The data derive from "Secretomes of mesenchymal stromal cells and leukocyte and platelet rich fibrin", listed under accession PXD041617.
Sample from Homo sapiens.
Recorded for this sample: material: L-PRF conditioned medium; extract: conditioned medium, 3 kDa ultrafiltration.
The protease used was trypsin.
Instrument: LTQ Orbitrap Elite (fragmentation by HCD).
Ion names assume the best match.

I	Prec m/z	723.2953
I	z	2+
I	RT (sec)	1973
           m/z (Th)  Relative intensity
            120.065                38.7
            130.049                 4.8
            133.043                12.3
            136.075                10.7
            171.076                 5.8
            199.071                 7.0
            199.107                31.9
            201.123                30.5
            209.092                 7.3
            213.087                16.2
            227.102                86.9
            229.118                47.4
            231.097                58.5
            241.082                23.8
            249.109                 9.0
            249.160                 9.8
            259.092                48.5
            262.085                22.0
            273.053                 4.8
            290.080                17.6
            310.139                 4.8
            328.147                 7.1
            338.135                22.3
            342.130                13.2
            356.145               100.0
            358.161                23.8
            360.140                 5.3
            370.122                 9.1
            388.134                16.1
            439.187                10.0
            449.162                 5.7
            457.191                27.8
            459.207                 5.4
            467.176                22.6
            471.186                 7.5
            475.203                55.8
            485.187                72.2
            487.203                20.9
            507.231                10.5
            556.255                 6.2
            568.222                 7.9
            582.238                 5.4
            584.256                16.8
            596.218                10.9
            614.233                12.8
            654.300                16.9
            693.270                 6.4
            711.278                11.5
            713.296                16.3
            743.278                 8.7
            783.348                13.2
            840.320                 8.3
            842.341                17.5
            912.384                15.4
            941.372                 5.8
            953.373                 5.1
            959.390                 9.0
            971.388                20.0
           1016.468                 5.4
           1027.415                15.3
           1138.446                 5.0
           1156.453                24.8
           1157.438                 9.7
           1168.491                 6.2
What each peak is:
356.145 → int. EEP
485.187 → int. EEEP
231.097 → y2-H2O+
475.203 → y4+
229.118 → b2+
120.065 → y1+
201.123 → a2+
457.191 → y4-H2O+
358.161 → b3+
338.135 → int. EEP-H2O
487.203 → b4+
971.388 → b8+
842.341 → b7+
584.256 → b5+
713.296 → b6+
388.134 → int. EEE
711.278 → int. PEEEPE
370.122 → int. EEE-H2O
959.390 → y8+
249.109 → y2+
941.372 → y8-H2O+
582.238 → int. PEEEP
459.207 → a4+
360.140 → y3-H2O+
953.373 → b8-H2O+
Peptide call: VEEEPEEEPEET (very strong)
Modified residues: none
Chemical formula: C59H88N12O30
Precursor error: +2.2 ppm
Matched intensity: 54%
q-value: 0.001
Source protein: Endoplasmin (HSP90B1, P14625)
Order not fixed by the main ion series: V1-E2, P9-E10